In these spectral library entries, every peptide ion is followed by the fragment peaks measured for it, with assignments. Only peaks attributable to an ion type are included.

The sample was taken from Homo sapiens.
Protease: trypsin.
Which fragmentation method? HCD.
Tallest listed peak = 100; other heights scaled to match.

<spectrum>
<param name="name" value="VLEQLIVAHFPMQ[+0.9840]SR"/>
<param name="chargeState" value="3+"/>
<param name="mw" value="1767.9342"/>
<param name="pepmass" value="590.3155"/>
<MZ>120.0806 175.1186 185.1643 213.1590 215.1383 240.0970 243.1323 258.1073 262.1502 308.1703 353.1809 371.1910 452.2080 484.2759 537.2628 593.8035 619.2834 650.3450 705.8655 766.3528 778.8923 779.3950 903.4108 974.4485 1073.5154 1186.6016</MZ>
<height>50 18 100 44 14 26 16 31 33 15 26 39 14 17 20 20 96 14 16 63 18 21 54 67 59 23</height>
<label>"imm(F)" "y1" "a2" "b2" "internal-LE-CO" "internal-EQ-H2O" "internal-LE" "internal-EQ" "y2" "internal-VAH" "internal-LEQ-H2O" "internal-LEQ" "y7++" "internal-LEQL" "y9++" "y10++" "y5" "y11++" "y12-NH3++" "y6" "y13++" "y13++ isotope" "y7" "y8" "y9" "y10"</label>
</spectrum>
Probability correct: 99%

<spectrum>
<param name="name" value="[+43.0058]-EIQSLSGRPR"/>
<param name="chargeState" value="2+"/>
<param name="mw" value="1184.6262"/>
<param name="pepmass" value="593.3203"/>
<MZ>145.0608 173.0558 175.1190 242.1499 272.1718 286.1398 386.7245 442.2399 450.7538 468.2678 483.2187 485.2942 507.2958 555.2994 584.3167 584.8076 668.3837 685.4103 755.4158 772.4427 883.4744 900.5004 914.4712</MZ>
<height>20 100 25 22 43 35 13 12 34 15 12 11 80 50 15 80 27 16 67 54 44 36 12</height>
<label>"a1" "b1" "y1" "internal-IQ" "y2" "b2" "y7++" "y8-NH3++" "y8++" "y4-NH3" "b4-H2O" "y4" "y9++" "y5-NH3" "prec-H2O++" "prec-NH3++" "y6-NH3" "y6" "y7-NH3" "y7" "y8-NH3" "y8" "b8"</label>
</spectrum>
Probability correct: 99%